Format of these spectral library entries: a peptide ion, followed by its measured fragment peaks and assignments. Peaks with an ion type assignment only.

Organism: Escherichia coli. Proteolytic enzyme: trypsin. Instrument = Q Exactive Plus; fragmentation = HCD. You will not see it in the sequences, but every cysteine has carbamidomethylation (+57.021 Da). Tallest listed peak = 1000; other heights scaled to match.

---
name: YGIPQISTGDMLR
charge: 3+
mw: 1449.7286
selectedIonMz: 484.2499
mass_to_charge: [136.076,591.292,692.338,779.370,175.119,559.286,419.243,339.202,221.092,607.322,541.277,534.268,334.176,531.292,672.371,101.071,431.229,542.265,426.234,288.204]
height: [1000,935,830,825,587,548,545,485,373,321,237,200,172,155,145,130,128,126,80,75]
label: ["Y immonium","y5","y6","y7","y1","b5","y3","internal IPQ","b2","y11-NH3^2","b5-H2O","y4","b3","a5","b6","Q immonium","b4","b5-NH3","internal PQIS","y2"]
Certainty: 0.99

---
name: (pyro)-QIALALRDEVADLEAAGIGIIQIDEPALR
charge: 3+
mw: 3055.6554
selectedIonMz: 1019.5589
mass_to_charge: [1224.687,1054.584,1278.663,941.500,456.290,700.360,813.440,1163.636,585.333,1394.796,1092.599,760.897,796.413,1719.879,1662.864,1167.662,993.531,1391.734,696.377,1520.784,1591.813,429.196,409.243,480.280,243.133,831.935,358.160,546.802,860.450,639.836,1832.950,242.148,1889.994,751.891,284.195,2003.078,299.171,945.494,1337.776,1465.828,229.117,228.134,314.169,439.266,215.137,1207.654,923.499,355.231]
height: [1000,690,632,556,546,396,385,339,329,315,303,303,281,257,230,206,193,192,184,166,136,136,130,130,122,120,116,107,99,65,61,59,55,51,45,42,42,41,40,40,39,39,39,32,31,31,30,30]
label: ["y11","y9","b12","y8","y4","y6","y7","b11","y5","y13","b10","b14^2","b15^2","b17","b16","y10","b9","b13","b13^2","b14","b15","internal ADLE","b4","b5","internal LE","b16^2","internal DLE","b10^2","b17^2","b12^2","b18","internal IQ","b19","b14-H2O^2","internal IGI","b20","internal AGIG","b19^2","y12","y14","internal EV","internal GIG","internal LEA","y4-NH3","internal LE-CO","y11-NH3","y8-H2O","internal IIQ"]
Certainty: 0.99

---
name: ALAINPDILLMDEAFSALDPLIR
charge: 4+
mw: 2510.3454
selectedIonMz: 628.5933
mass_to_charge: [498.337,185.128,884.522,613.368,726.453,695.373,808.454,256.165,175.118,316.114,249.673,797.490,245.076,483.289,1031.569,376.117,288.203,247.073,401.289]
height: [1000,302,295,275,246,189,183,178,144,85,70,62,59,58,56,47,42,39,37]
label: ["y4","b2","y8","y5","y6","b7","b8","b3","y1","internal DEA","y4^2","y7","internal DE","b5","y9","internal MDE","y2","internal MD","y3"]
Certainty: 0.99

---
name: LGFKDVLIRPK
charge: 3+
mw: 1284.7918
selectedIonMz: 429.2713
mass_to_charge: [129.102,513.351,586.862,120.081,840.531,660.371,626.436,400.267,725.498,484.816,143.118,147.112,171.113,561.302,448.219,244.166,130.086,632.375,773.452,257.179,558.354,391.576,276.171,270.191,543.294]
height: [1000,993,565,527,433,414,396,297,256,194,191,185,173,170,146,138,100,99,95,93,88,51,40,39,36]
label: ["y1-H2O","y4","y10^2","F immonium","y7","b6","y5","y3","y6","y8^2","a2","y1","b2","b5","internal GFKD","y2","y1-NH3","a6","b7","y4^2","y9^2","y10^3","internal FK","internal IR","b5-H2O"]
Certainty: 0.99